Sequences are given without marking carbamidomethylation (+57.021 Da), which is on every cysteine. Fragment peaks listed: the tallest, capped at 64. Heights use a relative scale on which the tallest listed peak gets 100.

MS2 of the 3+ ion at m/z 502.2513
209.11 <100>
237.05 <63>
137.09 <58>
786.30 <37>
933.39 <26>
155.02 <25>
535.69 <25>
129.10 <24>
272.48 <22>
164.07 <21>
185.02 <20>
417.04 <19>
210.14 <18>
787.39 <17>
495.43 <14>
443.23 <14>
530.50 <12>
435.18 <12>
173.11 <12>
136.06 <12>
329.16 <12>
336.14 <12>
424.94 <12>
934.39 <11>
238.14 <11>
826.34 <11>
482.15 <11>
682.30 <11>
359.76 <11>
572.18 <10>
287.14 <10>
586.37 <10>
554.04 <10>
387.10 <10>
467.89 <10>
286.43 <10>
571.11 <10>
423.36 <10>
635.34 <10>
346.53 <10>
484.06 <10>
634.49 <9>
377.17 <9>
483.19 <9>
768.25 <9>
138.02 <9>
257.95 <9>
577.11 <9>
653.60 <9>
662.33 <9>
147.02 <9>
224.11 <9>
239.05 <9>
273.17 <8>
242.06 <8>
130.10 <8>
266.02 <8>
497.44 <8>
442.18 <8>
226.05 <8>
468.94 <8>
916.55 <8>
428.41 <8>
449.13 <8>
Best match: HVPTHFSQQNSSK[+8.0142] - confident
Monoisotopic mass: 1503.7310 Da
Precursor error: +0.7 ppm
Explained intensity: 46%
Protein: Zinc finger protein AEBP2 (AEBP2, Q6ZN18)
Precursor neutral mass: 1503.732 Da
Interpreted peaks: [(209.11, "a2"), (237.05, "b2"), (137.09, "y1-H2O"), (786.30, "y7"), (933.39, "y8"), (155.02, "y1"), (535.69, "y9++"), (787.39, "y7 iso1"), (443.23, "y4"), (435.18, "b4"), (329.16, "y3"), (572.18, "b5"), (586.37, "y10++"), (467.89, "b8++"), (571.11, "y5"), (224.11, "y2-H2O"), (242.06, "y2")]

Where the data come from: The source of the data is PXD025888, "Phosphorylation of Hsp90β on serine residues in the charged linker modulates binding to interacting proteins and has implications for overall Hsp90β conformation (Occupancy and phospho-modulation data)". Species of origin: Homo sapiens. Acquisition instrument: Orbitrap Fusion. Fragment tolerance: 0.5 m/z.